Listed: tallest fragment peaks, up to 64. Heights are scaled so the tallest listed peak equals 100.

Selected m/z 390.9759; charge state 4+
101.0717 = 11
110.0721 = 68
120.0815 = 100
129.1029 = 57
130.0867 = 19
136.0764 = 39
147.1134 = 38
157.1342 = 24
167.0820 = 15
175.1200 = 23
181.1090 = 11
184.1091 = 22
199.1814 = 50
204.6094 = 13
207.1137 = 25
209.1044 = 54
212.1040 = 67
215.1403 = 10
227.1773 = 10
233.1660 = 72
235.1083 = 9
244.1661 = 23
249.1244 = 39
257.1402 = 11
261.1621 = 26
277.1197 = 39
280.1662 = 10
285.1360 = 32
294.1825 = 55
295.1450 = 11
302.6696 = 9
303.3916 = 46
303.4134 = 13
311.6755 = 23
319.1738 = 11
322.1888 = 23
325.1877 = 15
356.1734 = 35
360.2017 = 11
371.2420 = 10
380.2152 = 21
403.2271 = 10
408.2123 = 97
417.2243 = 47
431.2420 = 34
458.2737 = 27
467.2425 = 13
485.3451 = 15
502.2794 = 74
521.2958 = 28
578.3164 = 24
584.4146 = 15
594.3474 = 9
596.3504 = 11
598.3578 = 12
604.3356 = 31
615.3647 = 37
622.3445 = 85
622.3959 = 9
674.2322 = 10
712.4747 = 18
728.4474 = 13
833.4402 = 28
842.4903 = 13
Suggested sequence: RNHLTPNLLAHFK
Reliability: near certain, 99%
Alternatives: none close
Formula: C71H113N23O17
Matched intensity: 67%
Bonds covered: 10 of 12
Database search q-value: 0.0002
Measured neutral mass: 1559.874 Da
Residues the ladder does not order: R1-H3
Fragment assignments:
| m/z | ion |
|---|---|
| 147.1134 | y1 |
| 294.1825 | y2 |
| 431.2420 | y3 |
| 502.2794 | y4 |
| 615.3647 | y5 |
| 728.4474 | y6 |
| 842.4903 | y7 |
| 408.2123 | b3 |
| 204.6094 | b3(2+) |
| 521.2958 | b4 |
| 622.3445 | b5 |
| 311.6755 | b5(2+) |
| 360.2017 | b6(2+) |
| 833.4402 | b7 |
| 417.2243 | b7(2+) |
| 129.1029 | y1-H2O |
| 130.0867 | y1-NH3 |
| 604.3356 | b5-H2O |
| 302.6696 | b5-H2O(2+) |
| 380.2152 | a3 |
| 594.3474 | a5 |
| 181.1090 | int. AH-CO |
| 184.1091 | int. PN-CO |
| 199.1814 | int. LL-CO |
| 209.1044 | int. AH |
| 212.1040 | int. PN |
| 215.1403 | int. LT |
| 227.1773 | int. LL |
| 257.1402 | int. HF-CO |
| 285.1360 | int. HF |
| 322.1888 | int. LAH |
| 325.1877 | int. PNL |
| 356.1734 | int. AHF |
| 110.0721 | imm(H) |
| 120.0815 | imm(F) |

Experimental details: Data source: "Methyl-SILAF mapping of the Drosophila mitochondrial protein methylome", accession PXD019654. Sample origin: Drosophila melanogaster. Peptides were generated by digestion with trypsin. Method used for fragmentation: HCD.